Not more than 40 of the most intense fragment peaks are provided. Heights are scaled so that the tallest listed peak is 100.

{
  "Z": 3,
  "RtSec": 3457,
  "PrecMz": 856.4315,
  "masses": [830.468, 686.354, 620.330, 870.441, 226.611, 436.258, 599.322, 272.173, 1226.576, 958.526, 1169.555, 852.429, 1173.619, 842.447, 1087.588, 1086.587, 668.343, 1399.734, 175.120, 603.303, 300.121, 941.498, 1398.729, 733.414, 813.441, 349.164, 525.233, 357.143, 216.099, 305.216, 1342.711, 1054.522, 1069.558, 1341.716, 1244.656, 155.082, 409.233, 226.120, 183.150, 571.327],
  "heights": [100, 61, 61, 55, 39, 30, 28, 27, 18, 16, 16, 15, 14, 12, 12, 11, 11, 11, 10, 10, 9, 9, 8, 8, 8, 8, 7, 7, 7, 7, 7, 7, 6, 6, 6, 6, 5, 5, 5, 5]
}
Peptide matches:
1) [TMTpro]-MYSPSPSDGPASQQPLPNHPR [near certain, 99%]
PTMs: a TMTpro tag on the N-terminus | Chemical formula: C105[13C]7H172N30[15N]2O35S | Intensity explained: 94% | Bonds covered: 17 of 20 | Protein: Protein transport protein Sec16A (Sec16a, E9QAT4) | Taxon: Mus musculus | Precursor neutral mass: 2566.273 Da | Residues whose order the peaks leave open: P4-S5, P6-S7, P17-N18
Peak assignments:
mz,ion
155.082,internal GP
175.120,y1
216.099,internal SQ
226.120,internal QP
272.173,y2
300.121,internal PSD
305.216,cleaved tag
349.164,internal PNH
357.143,internal PSDG
409.233,y3
436.258,b1
525.233,internal PSDGPA
571.327,a2
599.322,b2
603.303,y5-NH3
620.330,y5
668.343,b3-H2O
686.354,b3
733.414,y6
813.441,y7-NH3
830.468,y7
842.447,a5
852.429,b5-H2O
870.441,b5
941.498,y8-NH3
958.526,y8
1054.522,b7
1069.558,y9-NH3
1086.587,y9
1087.588,y9 isotope
1169.555,b8
1173.619,y10
1226.576,b9
1244.656,y11
1341.716,y12
1342.711,y12 isotope
1398.729,y13
1399.734,y13 isotope

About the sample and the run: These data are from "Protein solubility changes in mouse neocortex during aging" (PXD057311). The analysed material came from Mus musculus. Recorded for this sample: run type: fraction series; material: neocortex; fraction: basic pH fraction 64. Digestion was done with trypsin. Fragment spectra were generated by HCD and measured on Orbitrap Exploris 480.